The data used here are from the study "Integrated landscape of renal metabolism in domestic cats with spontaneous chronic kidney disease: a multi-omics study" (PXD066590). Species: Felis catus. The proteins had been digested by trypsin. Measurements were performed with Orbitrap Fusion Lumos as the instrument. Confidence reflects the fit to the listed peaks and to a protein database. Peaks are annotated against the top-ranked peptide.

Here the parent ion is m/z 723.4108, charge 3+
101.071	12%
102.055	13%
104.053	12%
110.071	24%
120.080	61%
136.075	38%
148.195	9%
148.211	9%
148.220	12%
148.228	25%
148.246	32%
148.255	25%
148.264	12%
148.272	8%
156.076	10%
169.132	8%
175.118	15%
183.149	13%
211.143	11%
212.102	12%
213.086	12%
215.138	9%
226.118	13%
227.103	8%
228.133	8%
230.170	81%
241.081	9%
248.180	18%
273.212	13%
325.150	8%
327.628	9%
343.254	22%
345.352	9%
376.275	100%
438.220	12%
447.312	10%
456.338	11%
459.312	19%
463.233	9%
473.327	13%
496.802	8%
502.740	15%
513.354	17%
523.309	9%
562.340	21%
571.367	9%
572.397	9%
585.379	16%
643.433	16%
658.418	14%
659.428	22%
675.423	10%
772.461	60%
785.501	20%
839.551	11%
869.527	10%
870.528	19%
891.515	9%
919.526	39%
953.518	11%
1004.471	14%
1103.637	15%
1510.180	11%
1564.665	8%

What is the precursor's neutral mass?
2167.211 Da, from (m/z − 1.00728) × 3.

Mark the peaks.
y(1) at 376.275, whole tag at 230.170, Imm-F at 120.080, b(5) at 772.461, b(6) at 919.526, b(1) at 343.254, y(2)-64 at 459.312, y(4)-64 at 643.433, b(8) at 1103.637, b(4) at 658.418, Imm-E at 102.055, Imm-Q at 101.071, Imm-M at 104.053, b(2) at 456.338, y(2) at 523.309, y(3)-64 at 572.397

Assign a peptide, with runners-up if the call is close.
[TMT6plex]-ILMANFLAQTEALM[Oxidation]K[TMT6plex]
P(correct): 0.99

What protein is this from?
Glucose-6-phosphate isomerase (GPI, A0ABI7XMM7), residues 504 to 518.

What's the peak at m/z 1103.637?
Ion b(8) is the peak at m/z 1103.637: the first 8 residues (ILMANFLA), charge 1+.

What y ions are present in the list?
y1 and y2.